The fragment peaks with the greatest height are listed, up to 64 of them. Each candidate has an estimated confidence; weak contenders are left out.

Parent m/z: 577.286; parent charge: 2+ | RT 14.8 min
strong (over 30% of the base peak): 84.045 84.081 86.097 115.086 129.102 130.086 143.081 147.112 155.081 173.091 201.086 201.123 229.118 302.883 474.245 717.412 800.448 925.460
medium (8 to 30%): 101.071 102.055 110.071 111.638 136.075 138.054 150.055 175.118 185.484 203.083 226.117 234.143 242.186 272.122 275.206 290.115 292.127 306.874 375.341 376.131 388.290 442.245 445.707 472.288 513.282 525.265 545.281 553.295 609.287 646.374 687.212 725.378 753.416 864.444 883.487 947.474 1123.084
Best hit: AAM(ox)M(ox)AEELKK - 90%
Modifications: oxidation on M3 and oxidation on M4 | Molecular formula: C47H84N12O17S2 | Calculated monoisotopic mass: 1152.5519 Da | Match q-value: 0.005 | Measured neutral mass: 1152.557 Da | Order not shown by the fragments: none
Fragment assignments:
mz,ion
84.045,E-H2O immonium
84.081,K-NH3 immonium
86.097,L/I immonium
102.055,E immonium
115.086,a2
129.102,y1-H2O
130.086,y1-NH3
143.081,b2
147.112,y1
226.117,b3-CH4SO
275.206,y2
290.115,b3
388.290,y3
545.281,precursor-CH4SO 2+
646.374,y5
717.412,y6
800.448,y7-CH4SO
864.444,y7

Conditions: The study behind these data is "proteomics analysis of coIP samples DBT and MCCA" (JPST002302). organism=Mus musculus. Conditions of this sample: genotype: wild type; treatment: anti-MCCA antibody pull-down. The protease here was trypsin. Peptides were fragmented with HCD and the spectra were recorded on Q Exactive.